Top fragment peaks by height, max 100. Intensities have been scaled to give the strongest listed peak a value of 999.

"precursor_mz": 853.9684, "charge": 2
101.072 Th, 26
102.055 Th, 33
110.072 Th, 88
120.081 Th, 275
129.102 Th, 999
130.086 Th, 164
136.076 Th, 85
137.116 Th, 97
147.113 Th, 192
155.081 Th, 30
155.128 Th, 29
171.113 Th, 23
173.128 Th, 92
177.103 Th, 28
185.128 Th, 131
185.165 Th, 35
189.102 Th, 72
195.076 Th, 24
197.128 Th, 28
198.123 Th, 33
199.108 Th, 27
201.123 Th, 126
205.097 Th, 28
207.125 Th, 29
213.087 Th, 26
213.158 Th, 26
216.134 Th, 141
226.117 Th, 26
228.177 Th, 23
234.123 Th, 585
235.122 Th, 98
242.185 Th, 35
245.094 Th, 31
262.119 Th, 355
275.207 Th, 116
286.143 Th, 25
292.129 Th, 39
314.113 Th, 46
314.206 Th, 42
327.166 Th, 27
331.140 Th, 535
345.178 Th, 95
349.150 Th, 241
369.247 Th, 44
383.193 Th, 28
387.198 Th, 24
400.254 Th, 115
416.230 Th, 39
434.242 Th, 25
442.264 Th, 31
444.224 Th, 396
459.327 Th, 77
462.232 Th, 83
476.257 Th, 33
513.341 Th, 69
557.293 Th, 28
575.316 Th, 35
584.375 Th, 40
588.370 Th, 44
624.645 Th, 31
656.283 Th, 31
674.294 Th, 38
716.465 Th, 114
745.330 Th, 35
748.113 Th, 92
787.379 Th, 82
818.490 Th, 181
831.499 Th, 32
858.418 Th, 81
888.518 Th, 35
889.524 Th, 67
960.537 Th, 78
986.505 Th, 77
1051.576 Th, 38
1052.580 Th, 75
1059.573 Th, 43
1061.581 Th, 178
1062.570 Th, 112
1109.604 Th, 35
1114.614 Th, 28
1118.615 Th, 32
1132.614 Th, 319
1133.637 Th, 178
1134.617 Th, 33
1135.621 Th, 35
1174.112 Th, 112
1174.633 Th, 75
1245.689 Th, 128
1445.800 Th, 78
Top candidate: (+57.02)-GFSLLATEDKEALKK (confidence 0.70); alternatively none of these (confidence 0.30)
Measured neutral mass: 1705.922 Da
Matched peaks: Imm-E 102.055 | Imm-F 120.081 | y1-H2O 129.102 | y1-NH3 130.086 | y1 147.113 | internal SL-CO 173.128 | internal LA 185.128 | internal SL 201.123 | a2 234.123 | internal LK 242.185 | b2 262.119 | y2 275.207 | internal SLL 314.206 | b3-H2O 331.140 | b3 349.150 | a4 434.242 | internal KEAL 442.264 | b4-H2O 444.224 | y4 459.327 | b4 462.232 | b5 575.316 | y5 588.370 | y6 716.465 | y7 831.499 | y8 960.537 | y9 1061.581 | y10-H2O 1114.614 | y10 1132.614 | y11 1245.689 | y13 1445.800

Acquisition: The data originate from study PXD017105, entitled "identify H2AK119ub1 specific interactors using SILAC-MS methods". Organism: Homo sapiens. Recorded for this sample: strain: HEK293T; material: nuclear extract pull-down; extract: mononucleosome pull-down, in-gel digest; bait: H2AK119ub1 mononucleosome and unmodified H2A mononucleosome mixed. The protease here was trypsin. The measurements used Q Exactive as the mass spectrometer and HCD for fragmentation.